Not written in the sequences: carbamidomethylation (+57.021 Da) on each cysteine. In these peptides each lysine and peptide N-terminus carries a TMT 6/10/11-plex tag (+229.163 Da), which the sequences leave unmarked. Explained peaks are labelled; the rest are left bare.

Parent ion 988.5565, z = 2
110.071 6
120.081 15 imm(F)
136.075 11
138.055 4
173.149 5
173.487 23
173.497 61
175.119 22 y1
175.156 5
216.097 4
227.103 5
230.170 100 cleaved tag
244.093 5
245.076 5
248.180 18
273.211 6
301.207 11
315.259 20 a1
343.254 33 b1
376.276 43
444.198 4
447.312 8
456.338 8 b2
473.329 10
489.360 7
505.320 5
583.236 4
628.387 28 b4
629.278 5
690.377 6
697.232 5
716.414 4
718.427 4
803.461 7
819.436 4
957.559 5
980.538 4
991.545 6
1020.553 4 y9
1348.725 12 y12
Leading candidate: IIGN[+0.9840]QSLVNELAFTAR (0.65)

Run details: Species sampled: Sus scrofa domesticus. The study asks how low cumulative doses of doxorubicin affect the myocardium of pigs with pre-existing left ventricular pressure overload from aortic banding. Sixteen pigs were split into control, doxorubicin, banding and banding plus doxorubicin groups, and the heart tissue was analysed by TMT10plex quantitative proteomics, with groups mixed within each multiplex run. Recorded for this sample: strain: Large White; material: myocardial tissue. Digestion was done with trypsin. The instrument in this experiment was Orbitrap Fusion; ions were fragmented by HCD.